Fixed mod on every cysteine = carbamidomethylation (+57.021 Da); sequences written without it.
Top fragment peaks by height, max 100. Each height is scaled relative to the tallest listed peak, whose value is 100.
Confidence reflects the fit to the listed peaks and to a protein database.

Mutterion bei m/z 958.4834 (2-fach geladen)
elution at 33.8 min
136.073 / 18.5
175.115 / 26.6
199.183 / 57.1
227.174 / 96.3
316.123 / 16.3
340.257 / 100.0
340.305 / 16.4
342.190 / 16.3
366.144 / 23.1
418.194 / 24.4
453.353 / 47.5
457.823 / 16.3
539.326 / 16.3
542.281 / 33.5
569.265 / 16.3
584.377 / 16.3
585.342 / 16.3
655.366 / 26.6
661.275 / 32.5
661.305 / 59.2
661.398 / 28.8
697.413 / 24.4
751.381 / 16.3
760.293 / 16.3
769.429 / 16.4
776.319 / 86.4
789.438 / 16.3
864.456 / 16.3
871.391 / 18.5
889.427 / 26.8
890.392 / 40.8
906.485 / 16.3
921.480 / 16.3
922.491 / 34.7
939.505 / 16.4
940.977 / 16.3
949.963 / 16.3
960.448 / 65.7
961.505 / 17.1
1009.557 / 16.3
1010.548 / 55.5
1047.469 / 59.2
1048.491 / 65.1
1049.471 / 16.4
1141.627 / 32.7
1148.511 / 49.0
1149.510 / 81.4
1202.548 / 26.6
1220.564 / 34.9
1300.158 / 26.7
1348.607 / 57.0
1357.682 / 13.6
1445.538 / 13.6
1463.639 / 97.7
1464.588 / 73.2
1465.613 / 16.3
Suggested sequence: LLLLDEATSALDNENER
Match probability: 0.99
Modifications: none | Formula: C80H134N22O32 | Precursor mass error: -0.6 ppm | Share of listed intensity explained: 50% | Cleavages seen: 13 of 16 | Protein match: ABC transporter, ATP-binding protein (X801_08494, A0A1S8WML7) | Location: 933-949 | Taxon: Opisthorchis viverrini | Neutral mass: 1914.952 Da | Stretches of unproven order: N13-E14, N15-E16
What each peak is: 175.12 (y1+) | 418.19 (y3+) | 661.31 (y5+) | 776.32 (y6+) | 889.43 (y7+) | 960.45 (y8+) | 1047.47 (y9+) | 1148.51 (y10+) | 1348.61 (y12+) | 1463.64 (y13+) | 227.17 (b2+) | 340.26 (b3+) | 453.35 (b4+) | 697.41 (b6+) | 871.39 (y7-H2O+) | 1202.55 (y11-NH3+) | 1009.56 (b10-H2O+) | 199.18 (a2+) | 949.96 (prec-NH3++)

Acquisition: The sample was prepared from Opisthorchis viverrini. The study characterises the proteome of purified 120k extracellular vesicles secreted by adult Opisthorchis viverrini liver flukes. The vesicles were split by sequential extraction into surface peptides released by trypsin shaving, intravesicular cargo proteins and membrane proteins. Cargo and membrane proteins were each run on a gel and cut into five slices. Conditions of this sample: material: 120k extracellular vesicles from adult worm excretory/secretory products; medium: RPMI 1640 with 1% glucose; extract: intravesicular cargo proteins (sonication release); fraction: gel slice 1. Digestion enzyme: trypsin. Instrument for these spectra: TripleTOF 6600.